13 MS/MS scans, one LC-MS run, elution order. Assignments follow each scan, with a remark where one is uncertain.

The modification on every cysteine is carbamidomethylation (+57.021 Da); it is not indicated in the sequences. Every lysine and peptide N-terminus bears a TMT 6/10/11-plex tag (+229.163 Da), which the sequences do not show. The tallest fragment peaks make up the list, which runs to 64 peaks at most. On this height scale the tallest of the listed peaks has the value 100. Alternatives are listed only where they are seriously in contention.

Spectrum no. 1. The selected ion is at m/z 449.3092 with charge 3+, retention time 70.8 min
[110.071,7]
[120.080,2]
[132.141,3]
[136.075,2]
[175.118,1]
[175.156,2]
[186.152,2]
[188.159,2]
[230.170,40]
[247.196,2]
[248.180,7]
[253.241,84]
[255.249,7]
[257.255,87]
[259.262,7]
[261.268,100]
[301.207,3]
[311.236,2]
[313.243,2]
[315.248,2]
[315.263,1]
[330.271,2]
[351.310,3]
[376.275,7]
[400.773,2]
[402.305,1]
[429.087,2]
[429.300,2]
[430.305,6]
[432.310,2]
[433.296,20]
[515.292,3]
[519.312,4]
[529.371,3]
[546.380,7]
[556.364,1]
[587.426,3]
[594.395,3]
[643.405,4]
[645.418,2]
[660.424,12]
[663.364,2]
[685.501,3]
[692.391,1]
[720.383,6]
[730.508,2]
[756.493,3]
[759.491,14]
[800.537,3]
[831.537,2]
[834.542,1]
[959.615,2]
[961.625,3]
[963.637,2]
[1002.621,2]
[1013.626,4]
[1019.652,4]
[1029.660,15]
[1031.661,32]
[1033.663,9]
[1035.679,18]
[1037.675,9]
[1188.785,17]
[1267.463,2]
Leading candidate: no reliable match

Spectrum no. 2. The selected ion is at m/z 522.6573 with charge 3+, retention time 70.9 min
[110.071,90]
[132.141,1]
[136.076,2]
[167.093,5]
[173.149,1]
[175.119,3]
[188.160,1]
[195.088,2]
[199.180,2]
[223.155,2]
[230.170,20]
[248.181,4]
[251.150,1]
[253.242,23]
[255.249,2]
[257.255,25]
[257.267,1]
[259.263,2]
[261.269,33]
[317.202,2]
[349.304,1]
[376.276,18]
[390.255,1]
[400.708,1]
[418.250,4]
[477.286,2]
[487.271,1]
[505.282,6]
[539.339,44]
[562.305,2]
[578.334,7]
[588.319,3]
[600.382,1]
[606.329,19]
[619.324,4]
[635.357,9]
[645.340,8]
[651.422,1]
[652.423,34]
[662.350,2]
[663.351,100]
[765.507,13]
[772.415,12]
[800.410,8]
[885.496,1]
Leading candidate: unknown
A peptide near this m/z would explain some peaks: STSTGHLIYK (3+, m/z 522.31): y1 376.276, b2 418.250, b3 505.282, y2 539.339, b4 606.329, y3 652.423, b5 663.351, y4 765.507, b6 800.410

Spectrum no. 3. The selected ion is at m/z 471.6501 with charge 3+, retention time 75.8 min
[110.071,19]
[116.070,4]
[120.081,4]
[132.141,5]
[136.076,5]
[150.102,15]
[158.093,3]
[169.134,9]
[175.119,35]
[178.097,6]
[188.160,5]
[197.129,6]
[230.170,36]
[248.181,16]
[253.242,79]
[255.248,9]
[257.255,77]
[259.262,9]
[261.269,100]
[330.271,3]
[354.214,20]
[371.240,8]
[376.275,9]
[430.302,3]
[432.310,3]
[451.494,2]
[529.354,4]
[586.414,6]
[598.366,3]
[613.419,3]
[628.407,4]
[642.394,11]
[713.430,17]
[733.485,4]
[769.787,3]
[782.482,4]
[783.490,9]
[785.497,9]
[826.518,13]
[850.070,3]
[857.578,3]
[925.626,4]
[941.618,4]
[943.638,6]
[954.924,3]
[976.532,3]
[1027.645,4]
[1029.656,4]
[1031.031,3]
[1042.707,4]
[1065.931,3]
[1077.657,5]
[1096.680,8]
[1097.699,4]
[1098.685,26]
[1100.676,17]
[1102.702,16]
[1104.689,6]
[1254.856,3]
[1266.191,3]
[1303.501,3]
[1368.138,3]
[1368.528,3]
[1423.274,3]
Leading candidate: KLAATVPVR [fairly confident, 95%]
Modifications: only the fixed ones | Intensity explained: 22% | Cleavages seen: 6 of 8 | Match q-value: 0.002
Peak assignments:
| m/z | ion |
|---|---|
| 175.119 | y1 |
| 371.240 | y3 |
| 642.394 | y6 |
| 713.430 | y7 |
| 826.518 | y8 |
| 943.638 | b5 |
| 1042.707 | b6 |
| 158.093 | y1-17 |
| 354.214 | y3-17 |
| 925.626 | b5-18 |
| 230.170 | whole tag |

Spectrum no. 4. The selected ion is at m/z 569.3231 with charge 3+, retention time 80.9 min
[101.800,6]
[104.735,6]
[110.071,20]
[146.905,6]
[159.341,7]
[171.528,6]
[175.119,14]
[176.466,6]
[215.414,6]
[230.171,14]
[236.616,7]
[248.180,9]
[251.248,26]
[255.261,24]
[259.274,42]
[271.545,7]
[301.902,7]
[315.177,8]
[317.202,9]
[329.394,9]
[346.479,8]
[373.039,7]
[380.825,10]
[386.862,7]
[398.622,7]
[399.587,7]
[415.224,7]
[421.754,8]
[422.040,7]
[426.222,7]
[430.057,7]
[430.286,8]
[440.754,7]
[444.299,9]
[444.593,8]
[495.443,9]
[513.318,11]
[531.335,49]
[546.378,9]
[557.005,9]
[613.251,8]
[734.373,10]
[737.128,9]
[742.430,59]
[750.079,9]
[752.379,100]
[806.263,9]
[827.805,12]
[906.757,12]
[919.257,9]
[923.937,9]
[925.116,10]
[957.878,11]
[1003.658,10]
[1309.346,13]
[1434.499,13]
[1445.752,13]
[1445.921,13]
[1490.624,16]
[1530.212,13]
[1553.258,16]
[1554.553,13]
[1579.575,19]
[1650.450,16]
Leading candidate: SITPNVLPTQHNR [fairly confident, 90%]
Modifications: only the fixed ones | Intensity explained: 35% | Cleavages seen: 7 of 12 | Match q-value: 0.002
Peak assignments:
| m/z | ion |
|---|---|
| 175.119 | y1 |
| 426.222 | y3 |
| 752.379 | y6 |
| 317.202 | b1 |
| 430.286 | b2 |
| 531.335 | b3 |
| 742.430 | b5 |
| 734.373 | y6-18 |
| 513.318 | b3-18 |
| 110.071 | H immonium |
| 230.171 | whole tag |

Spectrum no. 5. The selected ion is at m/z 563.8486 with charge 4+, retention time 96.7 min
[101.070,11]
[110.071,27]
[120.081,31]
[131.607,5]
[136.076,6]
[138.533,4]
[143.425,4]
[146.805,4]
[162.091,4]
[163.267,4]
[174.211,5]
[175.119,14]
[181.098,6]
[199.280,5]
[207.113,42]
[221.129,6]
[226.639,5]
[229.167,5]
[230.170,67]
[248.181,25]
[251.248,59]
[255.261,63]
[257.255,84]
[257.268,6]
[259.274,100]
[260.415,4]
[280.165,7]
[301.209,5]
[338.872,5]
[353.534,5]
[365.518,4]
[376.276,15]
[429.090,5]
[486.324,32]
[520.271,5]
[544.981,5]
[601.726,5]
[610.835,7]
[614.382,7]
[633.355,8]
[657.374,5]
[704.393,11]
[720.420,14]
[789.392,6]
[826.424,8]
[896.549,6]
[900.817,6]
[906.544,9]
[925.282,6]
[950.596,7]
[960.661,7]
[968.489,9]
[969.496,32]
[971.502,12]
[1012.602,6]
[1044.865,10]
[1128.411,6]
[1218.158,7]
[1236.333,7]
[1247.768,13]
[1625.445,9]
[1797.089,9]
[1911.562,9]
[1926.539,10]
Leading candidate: unknown

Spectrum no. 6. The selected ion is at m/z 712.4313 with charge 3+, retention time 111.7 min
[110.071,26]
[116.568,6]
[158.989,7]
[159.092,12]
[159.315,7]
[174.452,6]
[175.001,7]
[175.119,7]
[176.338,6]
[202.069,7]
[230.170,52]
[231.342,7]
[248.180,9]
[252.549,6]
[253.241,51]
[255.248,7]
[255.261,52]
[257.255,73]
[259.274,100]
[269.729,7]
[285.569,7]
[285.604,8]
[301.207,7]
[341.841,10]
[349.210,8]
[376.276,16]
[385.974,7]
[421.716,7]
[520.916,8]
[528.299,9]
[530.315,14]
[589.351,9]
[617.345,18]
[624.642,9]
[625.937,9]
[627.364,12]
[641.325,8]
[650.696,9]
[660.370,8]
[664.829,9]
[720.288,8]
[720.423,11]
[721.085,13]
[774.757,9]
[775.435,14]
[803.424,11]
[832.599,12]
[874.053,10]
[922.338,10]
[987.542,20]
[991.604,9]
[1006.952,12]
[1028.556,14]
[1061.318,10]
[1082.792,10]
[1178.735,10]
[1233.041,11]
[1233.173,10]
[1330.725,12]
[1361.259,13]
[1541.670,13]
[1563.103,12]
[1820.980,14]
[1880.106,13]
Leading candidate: ATAGSWIASQTVKK [fairly confident, 90%]
Modifications: only the fixed ones | Intensity explained: 18% | Cleavages seen: 7 of 13 | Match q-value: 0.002
Peak assignments:
| m/z | ion |
|---|---|
| 376.276 | y1 |
| 832.599 | y3 |
| 301.207 | b1 |
| 530.315 | b4 |
| 617.345 | b5 |
| 803.424 | b6 |
| 987.542 | b8 |
| 589.351 | a5 |
| 159.092 | W immonium |
| 230.170 | whole tag |

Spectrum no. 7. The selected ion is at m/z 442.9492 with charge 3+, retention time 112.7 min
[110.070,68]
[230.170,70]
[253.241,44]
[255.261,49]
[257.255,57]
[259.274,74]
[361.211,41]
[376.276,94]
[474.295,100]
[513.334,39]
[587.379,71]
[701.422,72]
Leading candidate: MLLNLHK [fairly confident, 95%]
Modifications: only the fixed ones | Intensity explained: 71% | Cleavages seen: 6 of 6 | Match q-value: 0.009
Peak assignments:
| m/z | ion |
|---|---|
| 376.276 | y1 |
| 513.334 | y2 |
| 361.211 | b1 |
| 474.295 | b2 |
| 587.379 | b3 |
| 701.422 | b4 |
| 110.070 | H immonium |
| 230.170 | whole tag |

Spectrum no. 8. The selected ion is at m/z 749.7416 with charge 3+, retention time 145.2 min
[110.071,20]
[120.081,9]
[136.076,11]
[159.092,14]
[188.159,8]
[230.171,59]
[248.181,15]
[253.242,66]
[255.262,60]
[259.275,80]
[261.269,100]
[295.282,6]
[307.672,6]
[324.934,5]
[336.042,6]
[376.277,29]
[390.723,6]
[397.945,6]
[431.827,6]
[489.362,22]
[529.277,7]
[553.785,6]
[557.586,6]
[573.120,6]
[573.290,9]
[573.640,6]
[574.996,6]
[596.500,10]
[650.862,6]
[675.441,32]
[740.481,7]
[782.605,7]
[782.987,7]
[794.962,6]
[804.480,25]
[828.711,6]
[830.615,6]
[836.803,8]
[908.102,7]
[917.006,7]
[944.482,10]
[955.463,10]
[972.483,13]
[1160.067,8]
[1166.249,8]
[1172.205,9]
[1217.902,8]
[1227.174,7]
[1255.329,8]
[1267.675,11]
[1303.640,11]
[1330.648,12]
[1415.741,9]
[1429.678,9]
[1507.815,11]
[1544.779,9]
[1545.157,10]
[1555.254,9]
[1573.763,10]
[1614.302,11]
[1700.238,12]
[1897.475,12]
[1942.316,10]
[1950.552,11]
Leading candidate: CRPQGSGPFNIEWLK [fairly confident, 90%]
Modifications: only the fixed ones | Intensity explained: 24% | Cleavages seen: 6 of 14 | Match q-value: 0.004
Peak assignments:
| m/z | ion |
|---|---|
| 376.277 | y1 |
| 489.362 | y2 |
| 675.441 | y3 |
| 804.480 | y4 |
| 972.483 | b7 |
| 1330.648 | b10 |
| 529.277 | b2-17 |
| 955.463 | b7-17 |
| 120.081 | F immonium |
| 159.092 | W immonium |
| 230.171 | whole tag |

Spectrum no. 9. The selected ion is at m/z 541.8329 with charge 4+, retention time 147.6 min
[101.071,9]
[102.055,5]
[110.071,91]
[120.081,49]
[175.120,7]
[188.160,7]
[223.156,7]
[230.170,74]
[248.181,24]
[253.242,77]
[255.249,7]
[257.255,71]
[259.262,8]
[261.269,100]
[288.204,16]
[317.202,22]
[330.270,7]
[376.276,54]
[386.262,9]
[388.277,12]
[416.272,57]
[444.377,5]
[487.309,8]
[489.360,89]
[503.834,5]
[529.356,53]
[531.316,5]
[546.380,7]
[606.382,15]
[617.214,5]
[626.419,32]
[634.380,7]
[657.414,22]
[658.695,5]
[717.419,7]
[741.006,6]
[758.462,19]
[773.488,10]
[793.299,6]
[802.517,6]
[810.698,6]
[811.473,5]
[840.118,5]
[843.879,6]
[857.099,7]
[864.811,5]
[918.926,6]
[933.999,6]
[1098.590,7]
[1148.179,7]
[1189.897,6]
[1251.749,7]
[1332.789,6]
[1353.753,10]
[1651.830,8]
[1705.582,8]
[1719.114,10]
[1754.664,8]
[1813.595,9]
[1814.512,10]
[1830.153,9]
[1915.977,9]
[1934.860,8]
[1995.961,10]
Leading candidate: SVLQTFKEFHLK [confident, 99%]
Modifications: only the fixed ones | Intensity explained: 52% | Cleavages seen: 9 of 11 | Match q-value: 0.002
Peak assignments:
| m/z | ion |
|---|---|
| 376.276 | y1 |
| 489.360 | y2 |
| 626.419 | y3 |
| 773.488 | y4 |
| 317.202 | b1 |
| 416.272 | b2 |
| 529.356 | b3 |
| 657.414 | b4 |
| 758.462 | b5 |
| 388.277 | a2 |
| 487.309 | int(KE) |
| 606.382 | int(TFK) |
| 634.380 | int(FKE) |
| 101.071 | Q immonium |
| 102.055 | E immonium |
| 110.071 | H immonium |
| 120.081 | F immonium |
| 230.170 | whole tag |

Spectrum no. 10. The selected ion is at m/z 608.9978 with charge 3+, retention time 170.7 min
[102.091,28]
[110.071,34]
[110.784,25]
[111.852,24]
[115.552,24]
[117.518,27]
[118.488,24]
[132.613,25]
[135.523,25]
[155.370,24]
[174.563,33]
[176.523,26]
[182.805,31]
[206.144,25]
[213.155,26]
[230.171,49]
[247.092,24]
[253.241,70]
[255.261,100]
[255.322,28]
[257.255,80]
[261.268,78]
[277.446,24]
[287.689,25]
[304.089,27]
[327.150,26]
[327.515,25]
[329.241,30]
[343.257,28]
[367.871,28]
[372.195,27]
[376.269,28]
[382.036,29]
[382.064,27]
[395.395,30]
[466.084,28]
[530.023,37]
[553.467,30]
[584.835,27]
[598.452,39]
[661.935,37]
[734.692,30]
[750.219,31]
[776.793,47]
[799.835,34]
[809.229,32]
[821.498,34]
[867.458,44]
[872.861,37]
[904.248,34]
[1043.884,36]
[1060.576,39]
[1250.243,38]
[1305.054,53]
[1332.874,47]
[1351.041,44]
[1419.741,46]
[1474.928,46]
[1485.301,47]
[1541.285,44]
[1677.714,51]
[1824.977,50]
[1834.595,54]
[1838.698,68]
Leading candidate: unknown

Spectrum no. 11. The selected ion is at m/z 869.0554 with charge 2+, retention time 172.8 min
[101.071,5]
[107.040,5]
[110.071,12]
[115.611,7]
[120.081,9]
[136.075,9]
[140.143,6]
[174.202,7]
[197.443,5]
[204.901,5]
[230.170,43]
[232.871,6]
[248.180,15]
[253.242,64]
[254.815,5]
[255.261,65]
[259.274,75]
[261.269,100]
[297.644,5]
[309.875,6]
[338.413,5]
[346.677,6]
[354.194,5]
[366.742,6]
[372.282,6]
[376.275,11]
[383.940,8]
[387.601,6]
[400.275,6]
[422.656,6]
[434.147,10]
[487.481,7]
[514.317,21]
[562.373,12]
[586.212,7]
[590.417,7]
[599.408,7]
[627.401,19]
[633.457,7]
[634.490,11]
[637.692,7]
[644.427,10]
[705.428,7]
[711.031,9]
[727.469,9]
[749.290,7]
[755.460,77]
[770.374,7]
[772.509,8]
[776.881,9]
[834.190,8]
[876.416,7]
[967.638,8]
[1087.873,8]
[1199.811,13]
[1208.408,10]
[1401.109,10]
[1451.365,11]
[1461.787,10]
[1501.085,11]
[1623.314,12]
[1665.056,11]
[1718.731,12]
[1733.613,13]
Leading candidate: GINIQIPPLSVK [leaning, 80%]
Peak assignments:
| m/z | ion |
|---|---|
| 376.275 | y1 |
| 562.373 | y3 |
| 772.509 | y5 |
| 400.275 | b2 |
| 514.317 | b3 |
| 627.401 | b4 |
| 755.460 | b5 |
| 372.282 | a2 |
| 599.408 | a4 |
| 727.469 | a5 |
| 101.071 | Q immonium |
| 230.170 | whole tag |

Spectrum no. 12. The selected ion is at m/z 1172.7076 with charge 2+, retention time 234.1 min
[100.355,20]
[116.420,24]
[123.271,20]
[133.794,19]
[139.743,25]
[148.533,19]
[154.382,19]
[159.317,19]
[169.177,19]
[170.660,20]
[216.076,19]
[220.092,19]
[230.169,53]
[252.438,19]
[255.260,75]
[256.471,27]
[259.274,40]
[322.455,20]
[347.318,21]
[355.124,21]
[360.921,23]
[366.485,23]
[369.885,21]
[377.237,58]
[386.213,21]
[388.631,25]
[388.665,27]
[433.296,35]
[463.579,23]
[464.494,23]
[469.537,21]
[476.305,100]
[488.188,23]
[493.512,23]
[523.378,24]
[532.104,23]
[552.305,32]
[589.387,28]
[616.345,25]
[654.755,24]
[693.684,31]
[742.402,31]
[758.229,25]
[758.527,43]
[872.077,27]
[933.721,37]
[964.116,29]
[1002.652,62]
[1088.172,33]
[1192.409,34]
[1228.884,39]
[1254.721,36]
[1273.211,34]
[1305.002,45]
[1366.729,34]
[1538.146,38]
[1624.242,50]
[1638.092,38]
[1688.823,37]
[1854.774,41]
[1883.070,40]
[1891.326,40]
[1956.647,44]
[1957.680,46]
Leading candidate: FVIPDQNISVPFLLVGK [leaning, 65%]
Peak assignments:
| m/z | ion |
|---|---|
| 433.296 | y2 |
| 758.527 | y5 |
| 1002.652 | y7 |
| 377.237 | b1 |
| 476.305 | b2 |
| 589.387 | b3 |
| 230.169 | whole tag |

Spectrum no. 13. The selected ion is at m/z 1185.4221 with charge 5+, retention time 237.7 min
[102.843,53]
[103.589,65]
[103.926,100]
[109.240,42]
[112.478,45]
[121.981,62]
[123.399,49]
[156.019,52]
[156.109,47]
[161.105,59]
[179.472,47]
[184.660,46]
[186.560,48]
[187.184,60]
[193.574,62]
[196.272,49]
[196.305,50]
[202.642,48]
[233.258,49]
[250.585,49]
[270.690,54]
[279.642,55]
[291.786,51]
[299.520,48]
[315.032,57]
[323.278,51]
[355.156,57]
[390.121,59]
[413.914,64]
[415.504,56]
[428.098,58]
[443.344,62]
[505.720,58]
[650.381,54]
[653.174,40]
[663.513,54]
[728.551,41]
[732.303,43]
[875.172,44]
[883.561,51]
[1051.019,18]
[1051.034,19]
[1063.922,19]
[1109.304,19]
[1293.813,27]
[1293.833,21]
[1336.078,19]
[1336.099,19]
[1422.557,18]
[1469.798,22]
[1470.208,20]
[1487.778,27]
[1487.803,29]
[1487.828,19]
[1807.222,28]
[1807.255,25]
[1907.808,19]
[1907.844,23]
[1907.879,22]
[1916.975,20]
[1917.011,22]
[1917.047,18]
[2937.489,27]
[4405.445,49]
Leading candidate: unknown

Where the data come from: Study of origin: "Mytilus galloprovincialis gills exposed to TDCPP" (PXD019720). The sample was sourced from Mytilus galloprovincialis. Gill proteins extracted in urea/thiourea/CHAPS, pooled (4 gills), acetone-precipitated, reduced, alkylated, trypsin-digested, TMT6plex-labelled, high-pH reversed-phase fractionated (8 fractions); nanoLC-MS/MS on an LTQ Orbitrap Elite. Experimental condition: run type: fraction series; material: gills; mixed conditions: control, solvent control (acetone) and TDCPP 10 µg/L at 7 and 28 days; extract: high pH reversed-phase peptide fraction; fraction: fraction 8. Cleaved with trypsin. Instrument used: LTQ Orbitrap Elite.